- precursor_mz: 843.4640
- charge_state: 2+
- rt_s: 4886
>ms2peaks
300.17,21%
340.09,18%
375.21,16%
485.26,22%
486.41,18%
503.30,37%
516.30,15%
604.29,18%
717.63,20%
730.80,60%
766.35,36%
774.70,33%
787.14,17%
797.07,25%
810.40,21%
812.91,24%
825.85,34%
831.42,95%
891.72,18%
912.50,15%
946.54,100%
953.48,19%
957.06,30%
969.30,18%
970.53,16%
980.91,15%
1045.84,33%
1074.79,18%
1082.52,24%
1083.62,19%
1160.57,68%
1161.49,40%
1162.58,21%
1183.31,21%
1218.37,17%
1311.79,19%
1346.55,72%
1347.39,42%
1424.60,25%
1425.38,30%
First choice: YQALKIHAEEKLDK
Confidence: fair
Also possible: -
Labelled peaks: y3 = 375.21, y4-H2O or y8^2+ = 485.26, y4 = 503.30, b5 = 604.29, y8 = 969.30, y9 = 1082.52, y9 M+1 = 1083.62, b10 = 1183.31, b11 = 1311.79, b12 = 1424.60

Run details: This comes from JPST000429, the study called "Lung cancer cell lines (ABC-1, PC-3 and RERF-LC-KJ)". organism=Homo sapiens. Sample conditions: strain: ABC-1; material: cells; health: lung adenocarcinoma. Cleavage enzyme: trypsin. Fragment spectra were generated by CID and measured on LTQ Orbitrap. Fragment m/z values are accurate only to about 0.5.